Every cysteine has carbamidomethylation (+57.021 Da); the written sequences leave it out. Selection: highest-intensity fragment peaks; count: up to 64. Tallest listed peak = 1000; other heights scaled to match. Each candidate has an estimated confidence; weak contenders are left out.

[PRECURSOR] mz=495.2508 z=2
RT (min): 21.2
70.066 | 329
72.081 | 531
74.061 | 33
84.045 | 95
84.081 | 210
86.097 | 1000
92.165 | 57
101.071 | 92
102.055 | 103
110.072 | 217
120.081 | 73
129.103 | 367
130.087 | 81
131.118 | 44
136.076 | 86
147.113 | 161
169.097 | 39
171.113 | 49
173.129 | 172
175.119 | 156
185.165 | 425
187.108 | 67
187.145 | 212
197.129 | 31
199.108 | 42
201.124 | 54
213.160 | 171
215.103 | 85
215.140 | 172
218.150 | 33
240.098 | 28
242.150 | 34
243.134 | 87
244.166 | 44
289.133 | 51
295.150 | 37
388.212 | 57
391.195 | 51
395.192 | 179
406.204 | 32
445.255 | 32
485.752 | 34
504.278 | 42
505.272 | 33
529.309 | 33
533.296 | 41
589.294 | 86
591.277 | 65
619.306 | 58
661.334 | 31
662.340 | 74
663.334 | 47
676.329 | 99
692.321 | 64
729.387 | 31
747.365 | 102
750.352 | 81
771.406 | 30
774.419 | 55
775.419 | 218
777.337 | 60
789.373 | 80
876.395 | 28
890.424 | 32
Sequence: LEQDLSER
Conf.: fairly confident
Share of listed intensity explained: 27%
Cleavages seen: 5 of 7
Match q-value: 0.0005
Organism: Mus musculus
Neutral mass: 988.487 Da
Peak assignments:
70.066 | 329 (n/a)
72.081 | 531 (n/a)
74.061 | 33 (n/a)
84.045 | 95 (immonium E-H2O)
84.081 | 210 (n/a)
86.097 | 1000 (immonium L/I)
92.165 | 57 (n/a)
101.071 | 92 (immonium Q)
102.055 | 103 (immonium E)
110.072 | 217 (n/a)
120.081 | 73 (n/a)
129.103 | 367 (n/a)
130.087 | 81 (n/a)
131.118 | 44 (n/a)
136.076 | 86 (n/a)
147.113 | 161 (n/a)
169.097 | 39 (n/a)
171.113 | 49 (n/a)
173.129 | 172 (n/a)
175.119 | 156 (y1)
185.165 | 425 (n/a)
187.108 | 67 (n/a)
187.145 | 212 (n/a)
197.129 | 31 (n/a)
199.108 | 42 (n/a)
201.124 | 54 (n/a)
213.160 | 171 (n/a)
215.103 | 85 (n/a)
215.140 | 172 (a2)
218.150 | 33 (n/a)
240.098 | 28 (n/a)
242.150 | 34 (n/a)
243.134 | 87 (b2)
244.166 | 44 (n/a)
289.133 | 51 (n/a)
295.150 | 37 (n/a)
388.212 | 57 (n/a)
391.195 | 51 (y3)
395.192 | 179 (n/a)
406.204 | 32 (n/a)
445.255 | 32 (n/a)
485.752 | 34 (n/a)
504.278 | 42 (y4)
505.272 | 33 (n/a)
529.309 | 33 (n/a)
533.296 | 41 (n/a)
589.294 | 86 (n/a)
591.277 | 65 (n/a)
619.306 | 58 (y5)
661.334 | 31 (n/a)
662.340 | 74 (n/a)
663.334 | 47 (n/a)
676.329 | 99 (n/a)
692.321 | 64 (n/a)
729.387 | 31 (n/a)
747.365 | 102 (y6)
750.352 | 81 (n/a)
771.406 | 30 (n/a)
774.419 | 55 (n/a)
775.419 | 218 (n/a)
777.337 | 60 (n/a)
789.373 | 80 (n/a)
876.395 | 28 (n/a)
890.424 | 32 (n/a)

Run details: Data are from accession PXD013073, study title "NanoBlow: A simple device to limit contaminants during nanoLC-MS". The sample comes from Mus musculus. The study tests a simple gas-curtain device (NanoBlow) that keeps contaminant ions out of the mass spectrometer inlet during nanoLC-MS. A mouse brain tryptic digest was injected repeatedly at two peptide loads to follow contaminant build-up and peptide identifications over many injections. Protein digestion was performed with trypsin. For these measurements the instrument was Q Exactive and fragmentation was done by HCD.